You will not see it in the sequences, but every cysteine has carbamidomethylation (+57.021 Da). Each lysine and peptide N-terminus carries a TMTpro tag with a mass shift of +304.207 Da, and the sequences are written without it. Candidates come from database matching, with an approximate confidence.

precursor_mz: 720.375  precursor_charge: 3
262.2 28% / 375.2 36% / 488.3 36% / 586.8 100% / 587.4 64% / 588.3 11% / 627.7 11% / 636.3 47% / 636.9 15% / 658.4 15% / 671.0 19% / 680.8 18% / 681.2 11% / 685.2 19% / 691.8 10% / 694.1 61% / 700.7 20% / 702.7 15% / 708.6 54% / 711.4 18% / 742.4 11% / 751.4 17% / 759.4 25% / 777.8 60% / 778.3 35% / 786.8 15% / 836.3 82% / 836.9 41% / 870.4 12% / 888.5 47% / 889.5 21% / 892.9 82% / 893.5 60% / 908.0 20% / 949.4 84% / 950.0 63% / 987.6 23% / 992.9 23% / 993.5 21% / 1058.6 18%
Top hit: YCSNGSQAVETAVLLSR [confident]
Molecular formula: C85[13C]7H152N24[15N]2O31S; Calculated monoisotopic mass: 2158.1013 Da; Matched intensity: 65%; Cleavages seen: 10 of 16; Residues the ladder does not order: Y1-Q7
Assignments:
262.2 28% (y2+) / 375.2 36% (y3+) / 488.3 36% (y4+) / 586.8 100% (b8++) / 587.4 64% (y5+) / 588.3 11% (y5+ isotope) / 627.7 11% (n/a) / 636.3 47% (b9++) / 636.9 15% (n/a) / 658.4 15% (y6+) / 671.0 19% (n/a) / 680.8 18% (n/a) / 681.2 11% (n/a) / 685.2 19% (n/a) / 691.8 10% (b10-H2O++) / 694.1 61% (n/a) / 700.7 20% (b10++) / 702.7 15% (n/a) / 708.6 54% (n/a) / 711.4 18% (n/a) / 742.4 11% (b11-H2O++ or y7-NH3+) / 751.4 17% (b11++) / 759.4 25% (y7+) / 777.8 60% (b12-H2O++) / 778.3 35% (n/a) / 786.8 15% (b12++) / 836.3 82% (b13++) / 836.9 41% (n/a) / 870.4 12% (y8-H2O+) / 888.5 47% (y8+) / 889.5 21% (y8+ isotope) / 892.9 82% (b14++) / 893.5 60% (n/a) / 908.0 20% (n/a) / 949.4 84% (b15++) / 950.0 63% (n/a) / 987.6 23% (y9+) / 992.9 23% (b16++) / 993.5 21% (n/a) / 1058.6 18% (y10+)

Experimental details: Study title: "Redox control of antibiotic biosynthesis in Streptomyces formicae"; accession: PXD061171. Derived from Streptomyces formicae. Digestion: trypsin. Acquisition: CID on Orbitrap Eclipse. Fragment masses are of low resolution, good to about 0.5 m/z.